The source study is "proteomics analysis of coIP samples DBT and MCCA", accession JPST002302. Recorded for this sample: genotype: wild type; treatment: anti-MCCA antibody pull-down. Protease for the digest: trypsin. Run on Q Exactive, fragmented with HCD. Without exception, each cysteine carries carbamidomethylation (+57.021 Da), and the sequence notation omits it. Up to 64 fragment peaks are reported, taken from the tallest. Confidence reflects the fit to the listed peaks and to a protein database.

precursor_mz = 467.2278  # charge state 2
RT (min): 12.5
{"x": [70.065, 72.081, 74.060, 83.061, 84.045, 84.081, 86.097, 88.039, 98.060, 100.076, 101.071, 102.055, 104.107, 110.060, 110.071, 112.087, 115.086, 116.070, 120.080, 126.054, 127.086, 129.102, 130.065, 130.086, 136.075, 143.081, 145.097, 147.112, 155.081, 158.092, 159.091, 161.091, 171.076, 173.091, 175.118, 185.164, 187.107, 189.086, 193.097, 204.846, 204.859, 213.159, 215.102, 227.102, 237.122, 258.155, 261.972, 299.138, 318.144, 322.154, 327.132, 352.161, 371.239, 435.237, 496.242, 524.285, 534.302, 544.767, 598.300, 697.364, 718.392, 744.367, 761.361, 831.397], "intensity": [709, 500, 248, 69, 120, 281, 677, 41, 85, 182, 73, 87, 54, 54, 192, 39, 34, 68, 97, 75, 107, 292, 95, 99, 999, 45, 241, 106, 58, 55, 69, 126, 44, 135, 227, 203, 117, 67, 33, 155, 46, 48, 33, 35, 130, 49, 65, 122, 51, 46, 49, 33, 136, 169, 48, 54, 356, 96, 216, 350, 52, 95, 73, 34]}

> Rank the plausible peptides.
{"ATYYIM[Oxidation]R": 0.98}

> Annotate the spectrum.
136.075: imm Y
86.097: imm L/I
534.302: y4-CH4SO
697.364: y5-CH4SO
74.060: imm T
145.097: a2
175.118: y1
598.300: y4
435.237: y3
371.239: y3-CH4SO
173.091: b2
761.361: y5
155.081: b2-H2O
158.092: y1-NH3
318.144: b3-H2O
258.155: y2-CH4SO
322.154: y2
112.087: imm R-NH3